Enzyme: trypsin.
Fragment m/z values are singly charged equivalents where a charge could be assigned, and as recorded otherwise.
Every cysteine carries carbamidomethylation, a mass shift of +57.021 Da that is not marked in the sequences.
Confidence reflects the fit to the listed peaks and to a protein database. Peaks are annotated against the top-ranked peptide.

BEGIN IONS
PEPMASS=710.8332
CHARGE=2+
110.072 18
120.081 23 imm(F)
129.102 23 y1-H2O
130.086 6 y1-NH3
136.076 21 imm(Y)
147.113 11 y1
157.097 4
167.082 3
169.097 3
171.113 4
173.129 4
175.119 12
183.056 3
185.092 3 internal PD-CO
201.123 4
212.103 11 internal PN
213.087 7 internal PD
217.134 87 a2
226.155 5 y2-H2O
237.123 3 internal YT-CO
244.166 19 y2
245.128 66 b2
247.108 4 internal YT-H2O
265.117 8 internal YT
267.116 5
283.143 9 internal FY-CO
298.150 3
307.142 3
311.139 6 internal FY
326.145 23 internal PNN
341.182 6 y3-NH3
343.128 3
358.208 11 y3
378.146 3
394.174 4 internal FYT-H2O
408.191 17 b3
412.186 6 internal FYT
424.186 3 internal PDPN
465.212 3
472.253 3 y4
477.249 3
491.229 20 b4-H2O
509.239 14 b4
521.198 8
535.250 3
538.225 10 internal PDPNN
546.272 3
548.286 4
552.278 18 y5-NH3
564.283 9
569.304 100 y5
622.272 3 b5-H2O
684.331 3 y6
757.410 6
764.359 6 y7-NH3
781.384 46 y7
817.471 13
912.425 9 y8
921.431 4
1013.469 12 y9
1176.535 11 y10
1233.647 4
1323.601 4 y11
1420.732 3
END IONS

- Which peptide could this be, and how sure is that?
  PFYTMPDPNNPK
Certainty: 99%
Not ruled out: none in contention

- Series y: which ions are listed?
  y1, y2, y3, y4, y5, y6, y7, y8, y9, y10 and y11.